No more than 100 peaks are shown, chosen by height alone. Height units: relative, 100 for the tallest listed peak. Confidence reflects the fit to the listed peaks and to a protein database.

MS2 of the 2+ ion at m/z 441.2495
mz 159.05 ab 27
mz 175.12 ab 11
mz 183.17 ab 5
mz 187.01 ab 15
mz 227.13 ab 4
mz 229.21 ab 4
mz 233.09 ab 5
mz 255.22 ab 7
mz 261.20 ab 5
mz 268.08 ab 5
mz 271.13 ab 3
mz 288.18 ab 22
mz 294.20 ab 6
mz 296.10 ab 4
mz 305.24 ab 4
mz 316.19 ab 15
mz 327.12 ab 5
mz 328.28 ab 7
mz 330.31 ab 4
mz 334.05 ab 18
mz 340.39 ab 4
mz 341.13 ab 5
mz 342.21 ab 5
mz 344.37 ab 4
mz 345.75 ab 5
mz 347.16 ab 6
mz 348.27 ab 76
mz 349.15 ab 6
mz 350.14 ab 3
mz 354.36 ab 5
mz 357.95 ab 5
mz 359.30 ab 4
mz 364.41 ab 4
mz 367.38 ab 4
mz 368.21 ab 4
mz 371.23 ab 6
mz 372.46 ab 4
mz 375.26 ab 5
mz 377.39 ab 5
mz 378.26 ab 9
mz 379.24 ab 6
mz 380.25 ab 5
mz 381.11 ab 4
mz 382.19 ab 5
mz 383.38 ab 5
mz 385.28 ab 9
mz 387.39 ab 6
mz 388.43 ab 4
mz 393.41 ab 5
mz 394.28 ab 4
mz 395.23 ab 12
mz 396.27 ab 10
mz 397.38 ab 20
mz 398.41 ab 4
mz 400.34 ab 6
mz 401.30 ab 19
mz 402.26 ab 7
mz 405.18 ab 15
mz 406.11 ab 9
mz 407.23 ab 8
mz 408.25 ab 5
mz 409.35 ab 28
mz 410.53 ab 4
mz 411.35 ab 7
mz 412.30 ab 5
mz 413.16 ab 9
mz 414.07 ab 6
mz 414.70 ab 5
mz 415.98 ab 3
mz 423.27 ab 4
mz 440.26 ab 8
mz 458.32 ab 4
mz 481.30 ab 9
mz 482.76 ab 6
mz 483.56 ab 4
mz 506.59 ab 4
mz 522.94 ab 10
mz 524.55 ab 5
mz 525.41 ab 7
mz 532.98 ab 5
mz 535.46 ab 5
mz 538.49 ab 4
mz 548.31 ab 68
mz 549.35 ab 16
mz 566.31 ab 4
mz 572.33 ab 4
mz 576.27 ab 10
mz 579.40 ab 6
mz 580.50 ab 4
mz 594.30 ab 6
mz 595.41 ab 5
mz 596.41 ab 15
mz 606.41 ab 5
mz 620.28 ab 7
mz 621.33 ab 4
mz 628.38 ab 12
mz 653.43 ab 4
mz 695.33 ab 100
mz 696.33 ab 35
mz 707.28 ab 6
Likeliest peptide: SVM(+15.99)FLLR 99%
Modified residues: oxidation on M3
Theoretical neutral mass: 880.4841 Da
Share of listed intensity explained: 47%
Backbone bonds with an ion: 5 of 6
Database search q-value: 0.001
Observed mass: 880.484 Da
Stretches of unproven order: S1-V2
Explained peaks:
  159.05 a2
  175.12 y1
  187.01 b2
  288.18 y2
  316.19 b3-H2O
  334.05 b3
  348.27 y5(2+)
  401.30 y3
  402.26 y3 iso1
  481.30 b4
  548.31 y4
  549.35 y4 iso1
  576.27 b5-H2O
  594.30 b5
  695.33 y5
  696.33 y5 iso1
  707.28 b6

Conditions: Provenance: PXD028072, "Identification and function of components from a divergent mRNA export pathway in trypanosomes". Derived from Trypanosoma cruzi Dm28c. Recorded for this sample: strain: Dm28c; genotype: wild type. Protease used: trypsin. Which instrument? LTQ Orbitrap XL ETD. Low-resolution MS/MS; allow 0.5 m/z on fragment masses.